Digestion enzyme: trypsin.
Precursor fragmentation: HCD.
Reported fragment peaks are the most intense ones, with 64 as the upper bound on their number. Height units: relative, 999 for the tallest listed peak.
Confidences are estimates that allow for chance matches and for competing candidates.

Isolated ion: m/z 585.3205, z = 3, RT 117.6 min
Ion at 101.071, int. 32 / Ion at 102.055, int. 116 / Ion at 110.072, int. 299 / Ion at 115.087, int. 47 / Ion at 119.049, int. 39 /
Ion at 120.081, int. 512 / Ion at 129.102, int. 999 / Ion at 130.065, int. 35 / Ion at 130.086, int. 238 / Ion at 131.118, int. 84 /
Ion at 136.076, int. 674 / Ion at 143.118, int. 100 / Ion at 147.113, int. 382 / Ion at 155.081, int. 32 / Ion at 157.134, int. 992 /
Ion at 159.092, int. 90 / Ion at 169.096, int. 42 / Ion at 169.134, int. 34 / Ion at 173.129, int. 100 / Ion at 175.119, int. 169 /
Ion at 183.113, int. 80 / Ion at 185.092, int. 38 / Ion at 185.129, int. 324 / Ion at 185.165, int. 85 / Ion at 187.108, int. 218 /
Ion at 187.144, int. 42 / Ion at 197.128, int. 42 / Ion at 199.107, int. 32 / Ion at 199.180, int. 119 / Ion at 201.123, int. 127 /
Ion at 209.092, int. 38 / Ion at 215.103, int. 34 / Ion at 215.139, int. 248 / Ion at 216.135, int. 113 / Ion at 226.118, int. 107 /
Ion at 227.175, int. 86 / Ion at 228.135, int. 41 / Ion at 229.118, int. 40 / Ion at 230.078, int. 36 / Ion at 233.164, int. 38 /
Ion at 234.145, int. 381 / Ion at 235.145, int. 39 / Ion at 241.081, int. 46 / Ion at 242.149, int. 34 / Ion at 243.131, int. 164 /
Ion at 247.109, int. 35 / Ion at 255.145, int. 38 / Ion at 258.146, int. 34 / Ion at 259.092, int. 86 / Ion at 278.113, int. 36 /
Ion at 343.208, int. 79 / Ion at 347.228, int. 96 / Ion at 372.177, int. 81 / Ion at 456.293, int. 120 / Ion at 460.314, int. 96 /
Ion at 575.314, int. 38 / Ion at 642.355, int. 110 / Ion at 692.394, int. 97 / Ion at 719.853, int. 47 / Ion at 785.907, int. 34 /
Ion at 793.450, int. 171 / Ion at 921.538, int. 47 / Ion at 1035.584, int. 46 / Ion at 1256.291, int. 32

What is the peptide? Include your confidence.
ALLEEYNKTTMLLSK (0.99)

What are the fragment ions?
* 102.06 = immonium E
* 129.10 = y1-H2O
* 130.09 = y1-NH3
* 136.08 = immonium Y
* 147.11 = y1
* 157.13 = a2
* 173.13 = int(LS-CO)
* 183.11 = int(LS-H2O)
* 185.13 = b2
* 199.18 = int(LL-CO)
* 201.12 = int(LS)
* 216.14 = y2-H2O
* 227.18 = int(LL)
* 234.15 = y2
* 241.08 = int(EE-H2O)
* 259.09 = int(EE)
* 278.11 = int(YN)
* 347.23 = y3
* 372.18 = int(LEE)
* 460.31 = y4
* 692.39 = y6
* 793.45 = y7
* 921.54 = y8
* 1035.58 = y9

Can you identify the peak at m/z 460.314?
m/z: 460.314 | Ion: y4 | Description: the last 4 residues (LLSK), charge 1+

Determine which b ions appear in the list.
b2.

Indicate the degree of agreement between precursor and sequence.
The calculated value is m/z 585.3183, and the resulting error is +3.7 ppm.